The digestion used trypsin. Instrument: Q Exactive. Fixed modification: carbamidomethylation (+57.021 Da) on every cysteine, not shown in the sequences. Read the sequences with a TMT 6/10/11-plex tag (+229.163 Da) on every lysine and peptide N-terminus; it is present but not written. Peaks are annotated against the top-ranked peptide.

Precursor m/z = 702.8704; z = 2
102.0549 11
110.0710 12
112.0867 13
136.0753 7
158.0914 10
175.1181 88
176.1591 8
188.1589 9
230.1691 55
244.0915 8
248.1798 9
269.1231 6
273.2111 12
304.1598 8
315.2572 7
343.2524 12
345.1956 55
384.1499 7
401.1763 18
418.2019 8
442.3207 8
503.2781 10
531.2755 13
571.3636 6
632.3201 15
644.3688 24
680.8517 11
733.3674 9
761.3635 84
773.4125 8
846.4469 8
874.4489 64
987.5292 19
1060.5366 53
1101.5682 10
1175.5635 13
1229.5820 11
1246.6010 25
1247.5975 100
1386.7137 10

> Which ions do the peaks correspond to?
102.0549 [imm(E)], 112.0867 [imm(R-17)], 158.0914 [y1-17], 175.1181 [y1], 230.1691 [whole tag], 244.0915 [int NE], 304.1598 [y2], 345.1956 [b1], 401.1763 [y3-17], 418.2019 [y3], 503.2781 [a2], 531.2755 [b2], 632.3201 [b3], 644.3688 [y5], 733.3674 [a4], 761.3635 [b4], 773.4125 [y6], 846.4469 [a5], 874.4489 [b5], 987.5292 [b6], 1060.5366 [y8], 1101.5682 [b7]

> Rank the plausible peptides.
DWTEIINER
Assignment confidence: confident